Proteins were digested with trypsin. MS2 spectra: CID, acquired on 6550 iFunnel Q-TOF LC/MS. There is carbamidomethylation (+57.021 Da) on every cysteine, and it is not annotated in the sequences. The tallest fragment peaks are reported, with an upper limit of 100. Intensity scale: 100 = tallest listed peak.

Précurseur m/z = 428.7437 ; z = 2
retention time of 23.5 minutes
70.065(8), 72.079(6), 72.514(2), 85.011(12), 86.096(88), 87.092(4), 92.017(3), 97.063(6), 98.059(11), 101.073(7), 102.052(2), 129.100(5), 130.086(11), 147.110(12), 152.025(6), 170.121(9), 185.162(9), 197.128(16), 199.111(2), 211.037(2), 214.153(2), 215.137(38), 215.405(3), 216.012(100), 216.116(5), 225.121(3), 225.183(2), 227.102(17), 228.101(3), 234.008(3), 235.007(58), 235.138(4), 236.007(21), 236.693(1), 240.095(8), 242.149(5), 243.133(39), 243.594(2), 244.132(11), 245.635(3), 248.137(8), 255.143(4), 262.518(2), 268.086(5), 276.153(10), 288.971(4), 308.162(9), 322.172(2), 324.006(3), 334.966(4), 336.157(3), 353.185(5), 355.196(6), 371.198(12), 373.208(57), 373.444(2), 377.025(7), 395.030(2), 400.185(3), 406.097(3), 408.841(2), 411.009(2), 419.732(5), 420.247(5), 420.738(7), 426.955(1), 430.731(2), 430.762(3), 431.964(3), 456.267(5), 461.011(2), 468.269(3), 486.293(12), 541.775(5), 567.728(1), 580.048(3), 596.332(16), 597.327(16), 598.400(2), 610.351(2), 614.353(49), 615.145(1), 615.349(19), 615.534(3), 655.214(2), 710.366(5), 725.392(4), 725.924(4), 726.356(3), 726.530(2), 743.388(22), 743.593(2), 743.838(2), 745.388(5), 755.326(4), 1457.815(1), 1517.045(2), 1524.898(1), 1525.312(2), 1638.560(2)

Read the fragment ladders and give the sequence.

The uncharged mass of the precursor at m/z 428.7437 (2+) is 855.473 Da.

Stepping through the y ions from the C-terminus, beginning from water plus a proton (19.018):
y2 276.153: +257.135 = a mass that would fit A + W, or E + K, or R + T
y3 373.208: +97.055 = P
y4 486.293: +113.085 = L/I
y5 614.353: +128.060 = Q
y6 743.388: +129.035 = E
From the last y ion up to MH+: 113.09 = L/I

Series: b; read from: N-terminus; start: a proton (1.007):
b2 243.133: +242.126 = a mass that would fit E + L/I, or K + N
b3 371.198: +128.065 = Q
b? 710.366: +339.168 = an unassigned stretch
The whole peptide (MH+ - H2O) lies 128.10 above the last b ion, matching K

Across the two ladders, b 710.366 to the complement of y 276.153: 129.03 = E

For the matched peptide, LEQLPEK, the calculated mass is 855.470 Da. The ladders do not distinguish L from I.

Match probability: 0.99
Fragment ions: imm P (70.065), imm L/I (86.096), y1-NH3 (130.086), internal QL-CO (214.153), a2 (215.137), b2-H2O (225.121), internal PE (227.102), y4-NH3 2+ (235.138), internal QL (242.149), b2 (243.133), y2 (276.153), b3-H2O (353.185), y3-H2O (355.196), b3 (371.198), y3 (373.208), precursor-H2O 2+ (419.732), y4 (486.293), y5-H2O (596.332), y5-NH3 (597.327), y5 (614.353), b6 (710.366), y6-H2O (725.392), y6-NH3 (726.356), y6 (743.388)